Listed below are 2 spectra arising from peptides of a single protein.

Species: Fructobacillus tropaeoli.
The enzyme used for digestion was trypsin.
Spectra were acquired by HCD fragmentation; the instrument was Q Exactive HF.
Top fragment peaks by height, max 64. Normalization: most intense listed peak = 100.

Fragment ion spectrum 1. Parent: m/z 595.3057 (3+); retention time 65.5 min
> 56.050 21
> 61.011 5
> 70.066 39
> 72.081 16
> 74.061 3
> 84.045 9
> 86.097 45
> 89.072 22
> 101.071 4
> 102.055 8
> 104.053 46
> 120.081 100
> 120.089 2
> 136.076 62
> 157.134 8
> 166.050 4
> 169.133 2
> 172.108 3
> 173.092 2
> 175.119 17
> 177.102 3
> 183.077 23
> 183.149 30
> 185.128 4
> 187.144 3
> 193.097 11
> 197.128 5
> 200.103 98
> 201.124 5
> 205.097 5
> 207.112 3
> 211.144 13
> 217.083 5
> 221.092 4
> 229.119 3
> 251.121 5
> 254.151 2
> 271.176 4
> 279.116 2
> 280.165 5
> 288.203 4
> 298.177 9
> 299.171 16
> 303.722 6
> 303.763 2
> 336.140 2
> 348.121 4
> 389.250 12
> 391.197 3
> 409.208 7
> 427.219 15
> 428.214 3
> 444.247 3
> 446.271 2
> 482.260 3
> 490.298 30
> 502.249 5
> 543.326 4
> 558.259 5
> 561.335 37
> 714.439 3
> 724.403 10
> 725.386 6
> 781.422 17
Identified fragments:
175.119,y1
288.203,y2
389.250,y3
490.298,y4
561.335,y5
724.403,y6
781.422,y7
200.103,b2
299.171,b3
725.386,b7
543.326,y5-H2O
183.077,b2-NH3
172.108,a2
271.176,a3
169.133,int VP-CO
173.092,int AT
177.102,int FG-CO
183.149,int PL-CO
193.097,int GY-CO
197.128,int VP
201.124,int LS
205.097,int FG
211.144,int PL
217.083,int SE
221.092,int GY
251.121,int MF-CO
279.116,int MF
280.165,int PLS-H2O
298.177,int PLS
336.140,int MFG
348.121,int SEM
427.219,int PLSE
558.259,int PLSEM
70.066,Imm-P
72.081,Imm-V
74.061,Imm-T
84.045,Imm-E-H2O
86.097,Imm-L/I
101.071,Imm-Q
102.055,Imm-E
104.053,Imm-M
120.081,Imm-F
136.076,Imm-Y
Sequences that fit: {"AQVPLSEMFGYATTLR": 0.99}

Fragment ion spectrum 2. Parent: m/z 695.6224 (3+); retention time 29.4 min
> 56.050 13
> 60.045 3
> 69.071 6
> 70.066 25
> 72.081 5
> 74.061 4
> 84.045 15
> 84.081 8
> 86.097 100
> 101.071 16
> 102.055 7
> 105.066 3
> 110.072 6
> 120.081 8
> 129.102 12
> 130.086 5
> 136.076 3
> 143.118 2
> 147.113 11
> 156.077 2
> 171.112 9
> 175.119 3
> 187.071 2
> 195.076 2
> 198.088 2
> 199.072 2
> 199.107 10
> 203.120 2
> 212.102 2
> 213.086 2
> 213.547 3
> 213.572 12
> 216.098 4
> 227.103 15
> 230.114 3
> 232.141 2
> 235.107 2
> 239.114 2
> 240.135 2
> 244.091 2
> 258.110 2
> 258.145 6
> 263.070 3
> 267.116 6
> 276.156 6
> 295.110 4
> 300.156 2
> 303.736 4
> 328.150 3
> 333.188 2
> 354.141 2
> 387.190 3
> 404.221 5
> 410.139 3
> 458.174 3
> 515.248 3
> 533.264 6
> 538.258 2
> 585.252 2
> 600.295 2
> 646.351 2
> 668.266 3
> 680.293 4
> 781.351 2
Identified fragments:
147.113,y1
74.061,y1^2
276.156,y2
404.221,y3
533.264,y4
680.293,y5
171.112,b2
300.156,b3
538.258,b5
781.351,b8
129.102,y1-H2O
130.086,y1-NH3
258.145,y2-H2O
387.190,y3-NH3
515.248,y4-H2O
143.118,a2
187.071,int GE
198.088,int SQ-H2O
216.098,int SQ
230.114,int EQ-CO
239.114,int TH
244.091,int DGA
258.110,int EQ
263.070,int M[+15.9949]D
267.116,int FM[+15.9949]-CO
295.110,int FM[+15.9949]
354.141,int THD
410.139,int M[+15.9949]DF
60.045,Imm-S
84.045,Imm-E-H2O
84.081,Imm-K-NH3
86.097,Imm-L/I
101.071,Imm-Q
102.055,Imm-E
110.072,Imm-H
120.081,Imm-F
Sequences that fit: {"IGETHDGASQM[+15.9949]DFM[+15.9949]EQEK": 0.99}

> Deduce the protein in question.
Elongation factor G (fusA, A0A3F3HA15).

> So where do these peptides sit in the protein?
IGETHDGASQMDFMEQEK (41-58), AQVPLSEMFGYATTLR (653-668).

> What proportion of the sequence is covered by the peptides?
34 of 703 residues; coverage 5%.